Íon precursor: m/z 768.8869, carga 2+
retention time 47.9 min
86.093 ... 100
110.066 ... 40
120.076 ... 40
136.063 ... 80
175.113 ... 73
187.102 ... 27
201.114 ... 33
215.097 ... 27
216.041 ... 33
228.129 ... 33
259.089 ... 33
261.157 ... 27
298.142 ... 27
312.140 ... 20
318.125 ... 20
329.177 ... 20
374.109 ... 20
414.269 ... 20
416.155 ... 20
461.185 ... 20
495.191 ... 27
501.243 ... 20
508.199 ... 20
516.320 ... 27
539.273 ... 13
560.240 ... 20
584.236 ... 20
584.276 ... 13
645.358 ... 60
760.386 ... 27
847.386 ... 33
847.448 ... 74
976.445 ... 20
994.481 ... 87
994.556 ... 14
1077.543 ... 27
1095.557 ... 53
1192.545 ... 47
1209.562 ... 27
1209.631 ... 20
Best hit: VDLNTFSDEEVLR - 99%
Modifications: none; Formula: C66H105N17O25; Share of listed intensity explained: 47%; Cleavages seen: 9 of 12; Neutral mass: 1535.759 Da; Order taken from the database: V1-D2, E10-L12
Fragment assignments:
- y1, 175.113
- y4, 516.320
- y5, 645.358
- y6, 760.386
- y7, 847.386
- y8, 994.481
- y9, 1095.557
- y10, 1209.562
- b2, 215.097
- y8-H2O, 976.445
- y9-H2O, 1077.543
- y9-H2O^2, 539.273
- y10-NH3, 1192.545
- a2, 187.102
- internal-LN, 228.129
- internal-EE, 259.089
- internal-LNT, 329.177

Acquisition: Protease for the digest: trypsin.